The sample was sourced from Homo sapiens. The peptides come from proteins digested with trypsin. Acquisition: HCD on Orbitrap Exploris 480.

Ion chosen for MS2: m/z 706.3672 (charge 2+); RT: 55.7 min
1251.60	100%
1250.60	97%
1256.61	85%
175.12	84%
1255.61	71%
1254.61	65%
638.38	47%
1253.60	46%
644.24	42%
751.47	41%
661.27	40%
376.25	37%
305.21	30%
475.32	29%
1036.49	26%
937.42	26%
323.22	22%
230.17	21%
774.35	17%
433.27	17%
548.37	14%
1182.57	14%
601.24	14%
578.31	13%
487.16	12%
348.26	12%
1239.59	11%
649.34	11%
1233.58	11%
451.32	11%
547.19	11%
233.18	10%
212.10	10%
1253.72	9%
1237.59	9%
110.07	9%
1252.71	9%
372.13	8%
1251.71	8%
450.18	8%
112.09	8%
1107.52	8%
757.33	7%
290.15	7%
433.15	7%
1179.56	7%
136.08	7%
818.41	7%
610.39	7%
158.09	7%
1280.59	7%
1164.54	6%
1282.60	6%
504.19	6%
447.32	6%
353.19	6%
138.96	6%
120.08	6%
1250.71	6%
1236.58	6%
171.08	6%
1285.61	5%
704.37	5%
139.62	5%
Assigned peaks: 175.12 y1, 290.15 y2, 450.18 y3, 661.27 y5, 774.35 y6, 937.42 y7, 1036.49 y8, 376.25 b1, 475.32 b2, 638.38 b3, 751.47 b4, 158.09 y1-NH3, 433.15 y3-NH3, 547.19 y4-NH3, 644.24 y5-NH3, 757.33 y6-NH3, 348.26 a1, 447.32 a2, 610.39 a3, 372.13 internal PNC[Carbamidomethyl], 487.16 internal PNC[Carbamidomethyl]D, 112.09 R-NH3 immonium, 136.08 Y immonium, 305.21 tag ion
ID: [TMTpro]-AVYLPNC[Carbamidomethyl]DR [very strong, 99%]
PTMs: a TMTpro tag on the N-terminus and carbamidomethylation on C7 | Molecular formula: C55[13C]7H99N15[15N]2O18S | Calculated monoisotopic mass: 1410.7250 Da | Explained intensity: 40% | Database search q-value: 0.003 | Protein's organism: Homo sapiens | Residues the ladder does not order: P5-N6